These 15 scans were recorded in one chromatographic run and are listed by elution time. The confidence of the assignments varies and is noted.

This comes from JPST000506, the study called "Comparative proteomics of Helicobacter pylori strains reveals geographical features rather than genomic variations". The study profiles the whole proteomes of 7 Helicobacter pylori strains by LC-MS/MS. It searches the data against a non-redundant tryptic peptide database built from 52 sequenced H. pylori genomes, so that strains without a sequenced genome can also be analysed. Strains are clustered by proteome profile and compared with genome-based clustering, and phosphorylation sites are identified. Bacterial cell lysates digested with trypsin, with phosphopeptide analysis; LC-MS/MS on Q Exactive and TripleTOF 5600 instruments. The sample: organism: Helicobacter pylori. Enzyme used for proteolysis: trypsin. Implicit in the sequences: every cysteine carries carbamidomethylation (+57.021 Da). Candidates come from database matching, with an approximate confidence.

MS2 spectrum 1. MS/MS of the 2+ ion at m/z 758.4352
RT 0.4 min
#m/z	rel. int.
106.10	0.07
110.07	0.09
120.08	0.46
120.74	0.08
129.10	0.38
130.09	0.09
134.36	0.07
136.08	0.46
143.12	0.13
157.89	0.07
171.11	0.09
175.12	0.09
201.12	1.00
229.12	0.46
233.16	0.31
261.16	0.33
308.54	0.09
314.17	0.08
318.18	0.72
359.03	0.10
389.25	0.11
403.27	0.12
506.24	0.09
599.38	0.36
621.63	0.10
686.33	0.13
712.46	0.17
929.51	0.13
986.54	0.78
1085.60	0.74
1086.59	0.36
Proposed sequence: IFGIVGGASQNLALR
Reliability: 0.90
PTMs: none
Share of listed intensity explained: 46%
Backbone bonds with an ion: 6 of 14
Peak labels: 175.12 [y1], 929.51 [y9], 986.54 [y10], 1085.60 [y11], 261.16 [b2], 318.18 [b3], 233.16 [a2], 143.12 [internal GI-CO], 171.11 [internal GI], 120.08 [imm(F)]

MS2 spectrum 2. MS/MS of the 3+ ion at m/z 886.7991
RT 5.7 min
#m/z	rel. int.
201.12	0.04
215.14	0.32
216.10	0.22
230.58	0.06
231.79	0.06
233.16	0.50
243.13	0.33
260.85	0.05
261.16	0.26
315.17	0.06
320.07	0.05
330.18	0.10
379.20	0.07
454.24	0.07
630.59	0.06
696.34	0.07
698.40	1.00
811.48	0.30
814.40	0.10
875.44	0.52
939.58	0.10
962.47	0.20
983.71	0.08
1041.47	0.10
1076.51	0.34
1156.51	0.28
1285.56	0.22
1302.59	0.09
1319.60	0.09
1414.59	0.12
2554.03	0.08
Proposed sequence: FLSASQSIQHGMEFGVKIPAINQR
Reliability: 0.60
Peak labels: 698.40 [y6], 811.48 [y7], 939.58 [y8], 261.16 [b2], 330.18 [b3-H2O], 233.16 [a2], 216.10 [internal SQ]
Looks chimeric with: LSDDVQGVLVSQVDENSPAEQAGFR (3+, m/z 887.43): 201.12 [b2], 379.20 [y3], 814.40 [b8], 875.44 [y8], 962.47 [y9], 1076.51 [y10]

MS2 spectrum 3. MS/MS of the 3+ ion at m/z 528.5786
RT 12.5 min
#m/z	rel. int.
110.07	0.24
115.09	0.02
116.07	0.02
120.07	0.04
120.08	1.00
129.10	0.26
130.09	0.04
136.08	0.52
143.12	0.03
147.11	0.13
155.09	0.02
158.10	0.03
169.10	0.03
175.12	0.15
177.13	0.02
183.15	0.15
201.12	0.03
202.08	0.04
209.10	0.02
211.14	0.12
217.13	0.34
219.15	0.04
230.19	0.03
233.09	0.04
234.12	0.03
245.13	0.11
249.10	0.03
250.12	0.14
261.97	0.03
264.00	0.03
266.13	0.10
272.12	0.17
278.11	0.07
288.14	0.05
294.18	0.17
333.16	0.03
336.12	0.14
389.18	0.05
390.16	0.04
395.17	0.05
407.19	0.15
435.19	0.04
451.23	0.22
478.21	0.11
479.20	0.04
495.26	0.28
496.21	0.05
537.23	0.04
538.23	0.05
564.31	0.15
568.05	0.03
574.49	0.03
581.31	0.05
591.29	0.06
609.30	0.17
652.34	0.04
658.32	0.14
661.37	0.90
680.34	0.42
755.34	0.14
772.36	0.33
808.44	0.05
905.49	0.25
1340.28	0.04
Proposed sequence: YDGVMFVNYSNFK
Reliability: 0.99
PTMs: none
Share of listed intensity explained: 42%
Backbone bonds with an ion: 7 of 12
Peak labels: 147.11 [y1], 294.18 [y2], 495.26 [y4], 658.32 [y5], 772.36 [y6], 336.12 [b3], 435.19 [b4], 129.10 [y1-H2O], 130.09 [y1-NH3], 755.34 [y6-NH3], 407.19 [a4], 272.12 [internal DGV], 288.14 [internal GVM], 120.08 [imm(F)], 136.08 [imm(Y)]
Looks chimeric with: HQETLAPFPLFER (3+, m/z 528.95): 175.12 [y1], 266.13 [b2], 395.17 [b3], 451.23 [y3], 496.21 [b4], 564.31 [y4], 609.30 [b5], 661.37 [y5], 680.34 [b6], 808.44 [y6], 905.49 [y7]

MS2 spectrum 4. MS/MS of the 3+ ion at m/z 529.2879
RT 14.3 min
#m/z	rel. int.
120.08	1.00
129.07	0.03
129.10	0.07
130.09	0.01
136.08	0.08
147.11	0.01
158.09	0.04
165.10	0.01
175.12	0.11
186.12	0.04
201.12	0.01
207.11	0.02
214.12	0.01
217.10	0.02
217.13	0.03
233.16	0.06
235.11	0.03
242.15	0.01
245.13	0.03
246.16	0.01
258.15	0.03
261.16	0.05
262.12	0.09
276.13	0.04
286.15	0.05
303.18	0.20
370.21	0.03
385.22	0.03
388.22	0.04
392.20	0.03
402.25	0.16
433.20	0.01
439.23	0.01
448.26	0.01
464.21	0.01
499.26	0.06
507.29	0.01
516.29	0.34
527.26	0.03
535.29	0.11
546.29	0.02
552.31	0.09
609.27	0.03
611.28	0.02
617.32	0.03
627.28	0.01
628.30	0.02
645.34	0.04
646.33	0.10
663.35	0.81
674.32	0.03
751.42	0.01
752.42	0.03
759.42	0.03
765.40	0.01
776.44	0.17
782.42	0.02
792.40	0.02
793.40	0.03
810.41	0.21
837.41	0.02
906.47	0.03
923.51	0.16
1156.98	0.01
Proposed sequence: KATSFQFLFNVGAR
Reliability: 0.99
PTMs: none
Share of listed intensity explained: 66%
Backbone bonds with an ion: 9 of 13
Peak labels: 175.12 [y1], 246.16 [y2], 303.18 [y3], 402.25 [y4], 516.29 [y5], 776.44 [y7], 388.22 [b4], 535.29 [b5], 810.41 [b7], 923.51 [b8], 158.09 [y1-NH3], 286.15 [y3-NH3], 385.22 [y4-NH3], 499.26 [y5-NH3], 759.42 [y7-NH3], 370.21 [b4-H2O], 645.34 [b6-H2O], 792.40 [b7-H2O], 906.47 [b8-NH3], 507.29 [a5], 782.42 [a7], 129.07 [internal GA], 186.12 [internal NV-CO], 207.11 [internal SF-CO], 214.12 [internal NV], 217.10 [internal SF-H2O], 233.16 [internal FL-CO], 235.11 [internal SF], 261.16 [internal FL], 262.12 [internal FN], 276.13 [internal FQ], 464.21 [internal TSFQ], 120.08 [imm(F)]

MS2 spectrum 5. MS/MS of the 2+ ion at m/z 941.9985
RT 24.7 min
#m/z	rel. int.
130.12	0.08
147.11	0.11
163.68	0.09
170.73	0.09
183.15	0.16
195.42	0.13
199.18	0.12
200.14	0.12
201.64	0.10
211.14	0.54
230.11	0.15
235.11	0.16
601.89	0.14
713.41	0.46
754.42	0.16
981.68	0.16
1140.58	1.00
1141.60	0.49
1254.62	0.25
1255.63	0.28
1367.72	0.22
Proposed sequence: SFAPLLNPNESPLEQVK
Reliability: 0.45
Lower-ranked matches: SFAPLINPNESPLEQVK - 0.45
These differ only by I and L, which have the same mass.
Peak labels (best match): 147.11 [y1], 713.41 [y6], 1140.58 [y10], 1254.62 [y11], 1367.72 [y12], 235.11 [b2], 183.15 [internal PL-CO], 211.14 [internal PL], 1141.60 [y10 iso1], 1255.63 [y11 iso1]

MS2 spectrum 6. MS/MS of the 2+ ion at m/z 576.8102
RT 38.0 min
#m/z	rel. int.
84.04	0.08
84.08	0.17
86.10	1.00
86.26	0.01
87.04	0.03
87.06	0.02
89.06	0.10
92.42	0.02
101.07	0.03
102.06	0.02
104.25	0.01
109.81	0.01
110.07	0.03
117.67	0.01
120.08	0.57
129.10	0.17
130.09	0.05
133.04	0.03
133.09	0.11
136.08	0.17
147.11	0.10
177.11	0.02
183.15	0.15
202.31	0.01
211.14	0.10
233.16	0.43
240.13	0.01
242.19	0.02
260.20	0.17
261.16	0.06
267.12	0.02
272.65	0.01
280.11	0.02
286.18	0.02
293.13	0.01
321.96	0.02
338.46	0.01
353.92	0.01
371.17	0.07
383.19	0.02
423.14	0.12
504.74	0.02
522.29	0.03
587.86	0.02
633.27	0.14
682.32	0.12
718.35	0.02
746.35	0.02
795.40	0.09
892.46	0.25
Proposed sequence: FIPLCFDLK
Reliability: 0.99
PTMs: only the fixed ones
Share of listed intensity explained: 81%
Backbone bonds with an ion: 6 of 8
Peak labels: 147.11 [y1], 260.20 [y2], 522.29 [y4], 682.32 [y5], 795.40 [y6], 892.46 [y7], 261.16 [b2], 129.10 [y1-H2O], 130.09 [y1-NH3], 242.19 [y2-H2O], 233.16 [a2], 183.15 [internal IP-CO], 211.14 [internal IP], 371.17 [internal PLC], 423.14 [internal CFD], 633.27 [internal PLCFD], 746.35 [internal PLCFDL], 84.08 [imm(K-NH3)], 86.10 [imm(L/I)], 120.08 [imm(F)], 133.04 [imm(C(cam))]

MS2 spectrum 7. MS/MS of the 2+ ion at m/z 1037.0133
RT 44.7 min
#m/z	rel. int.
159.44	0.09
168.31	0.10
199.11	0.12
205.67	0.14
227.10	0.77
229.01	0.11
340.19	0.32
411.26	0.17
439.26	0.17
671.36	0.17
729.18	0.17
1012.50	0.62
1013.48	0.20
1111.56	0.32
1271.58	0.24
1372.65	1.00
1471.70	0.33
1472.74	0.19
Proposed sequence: VYPELVTCVYSGTAMLNR
Reliability: 0.90
PTMs: only the fixed ones
Share of listed intensity explained: 75%
Backbone bonds with an ion: 5 of 17
Peak labels: 1012.50 [y9], 1111.56 [y10], 1271.58 [y11], 1372.65 [y12], 1471.70 [y13], 199.11 [internal PE-CO], 227.10 [internal PE], 340.19 [internal PEL], 439.26 [internal PELV]

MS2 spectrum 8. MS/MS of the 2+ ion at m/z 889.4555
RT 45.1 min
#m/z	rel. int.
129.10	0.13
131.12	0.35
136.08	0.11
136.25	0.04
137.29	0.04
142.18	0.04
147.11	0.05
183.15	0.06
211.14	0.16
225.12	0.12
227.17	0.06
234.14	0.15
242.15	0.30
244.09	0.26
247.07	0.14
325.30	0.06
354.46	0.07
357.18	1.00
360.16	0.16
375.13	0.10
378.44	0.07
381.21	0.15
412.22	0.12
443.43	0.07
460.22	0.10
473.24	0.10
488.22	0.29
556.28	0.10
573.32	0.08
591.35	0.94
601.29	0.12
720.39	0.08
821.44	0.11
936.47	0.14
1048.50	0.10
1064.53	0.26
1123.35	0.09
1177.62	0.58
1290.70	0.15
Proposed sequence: LQDMILQDTEPLFSK
Reliability: 0.99
PTMs: none
Share of listed intensity explained: 81%
Backbone bonds with an ion: 12 of 14
Peak labels: 147.11 [y1], 234.14 [y2], 381.21 [y3], 591.35 [y5], 720.39 [y6], 821.44 [y7], 936.47 [y8], 1064.53 [y9], 1177.62 [y10], 1290.70 [y11], 242.15 [b2], 357.18 [b3], 488.22 [b4], 601.29 [b5], 129.10 [y1-H2O], 460.22 [y8-NH3 2+], 225.12 [b2-NH3], 183.15 [internal PL-CO], 211.14 [internal PL], 227.17 [internal IL], 244.09 [internal QD], 247.07 [internal DM], 360.16 [internal DMI], 375.13 [internal QDM], 473.24 [internal DMIL]

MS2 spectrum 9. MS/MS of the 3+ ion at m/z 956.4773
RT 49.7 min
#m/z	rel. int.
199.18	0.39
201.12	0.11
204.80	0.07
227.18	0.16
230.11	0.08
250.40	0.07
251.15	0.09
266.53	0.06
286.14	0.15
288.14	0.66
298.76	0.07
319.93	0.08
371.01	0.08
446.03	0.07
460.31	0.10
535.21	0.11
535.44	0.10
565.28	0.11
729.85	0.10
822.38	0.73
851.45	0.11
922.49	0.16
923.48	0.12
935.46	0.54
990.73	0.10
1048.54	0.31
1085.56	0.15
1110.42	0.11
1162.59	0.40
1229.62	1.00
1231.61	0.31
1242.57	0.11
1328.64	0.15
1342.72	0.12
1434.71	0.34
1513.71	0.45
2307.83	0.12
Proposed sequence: IIGYENASLGTNSISNANLIEQFNER
Reliability: 0.45
Lower-ranked matches: IIGYENASLGTNSISNANLLEQFNER - 0.45
These differ only by I and L, which have the same mass.
Peak labels (best match): 565.28 [y4], 822.38 [y6], 935.46 [y7], 1048.54 [y8], 1162.59 [y9], 1434.71 [y12], 227.18 [b2], 199.18 [a2]
Looks chimeric with: MGVLGQDQYAFEDLSLK (2+, m/z 957.47): 288.14 [b3], 460.31 [y4], 851.45 [y7], 922.49 [y8], 1085.56 [y9], 1328.64 [y11], 1513.71 [y13]

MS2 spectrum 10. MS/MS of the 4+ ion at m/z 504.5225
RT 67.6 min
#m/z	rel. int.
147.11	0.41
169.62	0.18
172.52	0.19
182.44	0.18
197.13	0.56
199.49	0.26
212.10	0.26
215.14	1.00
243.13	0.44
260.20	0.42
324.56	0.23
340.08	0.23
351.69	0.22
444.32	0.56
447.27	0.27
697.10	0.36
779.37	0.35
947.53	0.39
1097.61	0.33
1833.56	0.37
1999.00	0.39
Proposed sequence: EIVQNILEEPNYEALLK
Reliability: 0.90
PTMs: none
Share of listed intensity explained: 46%
Backbone bonds with an ion: 5 of 16
Peak labels: 147.11 [y1], 260.20 [y2], 444.32 [y4], 947.53 [y8], 243.13 [b2], 215.14 [a2], 212.10 [internal PN]

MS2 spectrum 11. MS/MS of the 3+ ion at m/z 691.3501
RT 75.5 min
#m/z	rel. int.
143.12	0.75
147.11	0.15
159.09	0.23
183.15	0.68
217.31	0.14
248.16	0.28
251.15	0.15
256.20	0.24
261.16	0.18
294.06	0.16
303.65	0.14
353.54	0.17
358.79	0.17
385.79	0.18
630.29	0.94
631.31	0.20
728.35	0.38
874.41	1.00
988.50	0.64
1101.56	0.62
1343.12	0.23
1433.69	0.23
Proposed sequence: YSEHIPFPIFLTYTDTK
Reliability: 0.90
PTMs: none
Share of listed intensity explained: 55%
Backbone bonds with an ion: 7 of 16
Peak labels: 147.11 [y1], 248.16 [y2], 728.35 [y6], 988.50 [y8], 1101.56 [y9], 630.29 [b5], 874.41 [b7], 251.15 [internal HI], 261.16 [internal IF]

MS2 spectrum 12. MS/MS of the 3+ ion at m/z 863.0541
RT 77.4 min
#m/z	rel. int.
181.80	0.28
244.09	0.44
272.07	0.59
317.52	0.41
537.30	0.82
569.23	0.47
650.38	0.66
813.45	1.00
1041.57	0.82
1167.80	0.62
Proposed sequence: QCITTENCFDNYDLYLNYIK
Reliability: 0.60
Peak labels: 537.30 [y4], 650.38 [y5], 813.45 [y6], 1041.57 [y8], 272.07 [b2-NH3], 244.09 [internal EN]

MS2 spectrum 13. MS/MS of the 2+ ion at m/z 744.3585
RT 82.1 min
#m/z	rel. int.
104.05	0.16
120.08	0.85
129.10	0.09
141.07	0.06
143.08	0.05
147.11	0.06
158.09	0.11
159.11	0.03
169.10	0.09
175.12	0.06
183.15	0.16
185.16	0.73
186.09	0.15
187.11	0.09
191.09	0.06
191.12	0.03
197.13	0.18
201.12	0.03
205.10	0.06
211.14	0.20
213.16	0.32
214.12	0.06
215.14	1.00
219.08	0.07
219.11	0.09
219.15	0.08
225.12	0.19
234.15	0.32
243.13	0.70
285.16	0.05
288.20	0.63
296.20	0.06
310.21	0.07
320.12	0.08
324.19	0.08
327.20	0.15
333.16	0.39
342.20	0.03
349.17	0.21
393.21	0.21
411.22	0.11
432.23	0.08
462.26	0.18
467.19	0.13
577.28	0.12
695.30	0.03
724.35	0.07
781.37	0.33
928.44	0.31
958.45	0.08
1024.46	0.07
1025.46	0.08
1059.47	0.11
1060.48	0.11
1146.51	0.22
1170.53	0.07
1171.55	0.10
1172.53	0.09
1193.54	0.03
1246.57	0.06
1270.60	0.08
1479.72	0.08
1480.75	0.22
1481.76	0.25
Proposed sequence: ELVSMFGFDIDSK
Reliability: 0.99
PTMs: none
Share of listed intensity explained: 61%
Backbone bonds with an ion: 10 of 12
Peak labels: 147.11 [y1], 234.15 [y2], 349.17 [y3], 462.26 [y4], 577.28 [y5], 724.35 [y6], 781.37 [y7], 928.44 [y8], 1146.51 [y10], 243.13 [b2], 342.20 [b3], 129.10 [y1-H2O], 225.12 [b2-H2O], 324.19 [b3-H2O], 411.22 [b4-H2O], 215.14 [a2], 159.11 [internal VS-CO], 169.10 [internal VS-H2O], 185.16 [internal LV-CO], 187.11 [internal VS], 191.09 [internal SM-CO], 205.10 [internal FG], 213.16 [internal LV], 219.08 [internal SM], 320.12 [internal GFD], 467.19 [internal FGFD], 104.05 [imm(M)], 120.08 [imm(F)]

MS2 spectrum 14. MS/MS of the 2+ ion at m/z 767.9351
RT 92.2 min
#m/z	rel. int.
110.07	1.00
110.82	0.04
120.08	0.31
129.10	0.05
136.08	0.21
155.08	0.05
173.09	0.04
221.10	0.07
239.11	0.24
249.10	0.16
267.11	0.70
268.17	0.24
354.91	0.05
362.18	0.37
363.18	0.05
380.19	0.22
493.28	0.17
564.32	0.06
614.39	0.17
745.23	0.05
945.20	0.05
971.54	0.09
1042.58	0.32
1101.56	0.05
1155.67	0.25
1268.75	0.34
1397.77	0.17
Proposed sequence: HELIAEIDVLLGGR
Reliability: 0.90
PTMs: none
Share of listed intensity explained: 78%
Backbone bonds with an ion: 6 of 13
Peak labels: 614.39 [y6], 971.54 [y9], 1042.58 [y10], 1155.67 [y11], 1268.75 [y12], 1397.77 [y13], 267.11 [b2], 380.19 [b3], 493.28 [b4], 564.32 [b5], 249.10 [b2-H2O], 362.18 [b3-H2O], 239.11 [a2], 110.07 [imm(H)], 363.18 [b3-H2O iso1]

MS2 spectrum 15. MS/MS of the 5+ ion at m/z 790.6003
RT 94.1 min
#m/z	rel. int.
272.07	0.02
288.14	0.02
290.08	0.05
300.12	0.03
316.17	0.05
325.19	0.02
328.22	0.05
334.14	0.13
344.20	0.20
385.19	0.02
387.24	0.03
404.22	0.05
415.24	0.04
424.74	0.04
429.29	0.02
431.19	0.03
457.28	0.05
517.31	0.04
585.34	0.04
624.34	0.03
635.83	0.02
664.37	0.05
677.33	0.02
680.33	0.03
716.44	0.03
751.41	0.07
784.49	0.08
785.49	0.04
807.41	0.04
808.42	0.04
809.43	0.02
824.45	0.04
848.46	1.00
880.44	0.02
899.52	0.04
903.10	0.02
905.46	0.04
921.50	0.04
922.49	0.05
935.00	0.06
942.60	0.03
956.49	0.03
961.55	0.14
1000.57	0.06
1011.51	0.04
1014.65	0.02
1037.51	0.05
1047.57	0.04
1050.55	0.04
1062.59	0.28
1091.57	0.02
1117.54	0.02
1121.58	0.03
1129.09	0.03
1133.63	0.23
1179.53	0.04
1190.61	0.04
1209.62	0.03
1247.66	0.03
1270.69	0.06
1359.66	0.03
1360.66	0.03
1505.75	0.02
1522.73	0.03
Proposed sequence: FDAPFVLQSFCHTAAYPKPSDVSLHATLPSFITQR
Reliability: 0.90
PTMs: only the fixed ones
Share of listed intensity explained: 67%
Backbone bonds with an ion: 15 of 34
Peak labels: 404.22 [y3], 517.31 [y4], 664.37 [y5], 751.41 [y6], 848.46 [y7], 424.74 [y7 2+], 961.55 [y8], 1062.59 [y9], 1133.63 [y10], 1270.69 [y11], 935.00 [y17 2+], 1047.57 [y19 2+], 1129.09 [y20 2+], 1091.57 [y29 3+], 334.14 [b3], 431.19 [b4], 677.33 [b6], 300.12 [internal PSD], 316.17 [internal APF], 344.20 [internal PFV], 415.24 [internal APFV], 457.28 [internal PFVL], 585.34 [internal PFVLQ], 624.34 [internal PKPSDV]